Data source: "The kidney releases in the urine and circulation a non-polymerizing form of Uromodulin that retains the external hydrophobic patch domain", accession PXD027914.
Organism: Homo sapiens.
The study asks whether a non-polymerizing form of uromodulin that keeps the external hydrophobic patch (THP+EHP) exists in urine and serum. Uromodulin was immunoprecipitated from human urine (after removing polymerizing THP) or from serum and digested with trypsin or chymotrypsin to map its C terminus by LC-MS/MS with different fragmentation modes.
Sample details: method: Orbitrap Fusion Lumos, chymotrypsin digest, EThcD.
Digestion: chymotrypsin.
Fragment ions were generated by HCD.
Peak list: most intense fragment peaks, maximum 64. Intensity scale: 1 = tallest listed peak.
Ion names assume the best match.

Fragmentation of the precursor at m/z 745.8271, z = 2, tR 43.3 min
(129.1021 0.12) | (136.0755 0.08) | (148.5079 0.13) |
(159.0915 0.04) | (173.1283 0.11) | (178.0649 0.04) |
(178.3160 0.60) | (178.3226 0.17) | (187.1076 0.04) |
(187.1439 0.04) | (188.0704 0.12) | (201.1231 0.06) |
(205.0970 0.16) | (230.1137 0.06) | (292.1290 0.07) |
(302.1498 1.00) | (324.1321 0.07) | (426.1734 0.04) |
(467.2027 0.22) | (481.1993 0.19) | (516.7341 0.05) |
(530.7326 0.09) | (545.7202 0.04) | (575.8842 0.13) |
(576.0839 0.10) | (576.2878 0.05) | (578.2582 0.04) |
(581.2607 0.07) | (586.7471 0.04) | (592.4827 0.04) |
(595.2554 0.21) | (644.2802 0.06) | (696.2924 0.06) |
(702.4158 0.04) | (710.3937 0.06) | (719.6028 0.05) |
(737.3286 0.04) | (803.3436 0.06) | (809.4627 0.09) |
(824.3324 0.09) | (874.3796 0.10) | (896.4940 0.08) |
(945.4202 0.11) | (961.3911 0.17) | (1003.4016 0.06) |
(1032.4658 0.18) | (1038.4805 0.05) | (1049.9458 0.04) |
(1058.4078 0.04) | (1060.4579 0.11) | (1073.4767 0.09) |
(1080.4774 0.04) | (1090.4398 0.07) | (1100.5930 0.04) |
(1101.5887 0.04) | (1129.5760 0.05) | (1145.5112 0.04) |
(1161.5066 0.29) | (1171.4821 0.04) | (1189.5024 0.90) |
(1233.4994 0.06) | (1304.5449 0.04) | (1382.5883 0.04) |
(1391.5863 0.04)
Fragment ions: no assignments
Plausible peptides: none found
Precursor neutral mass: 1489.640 Da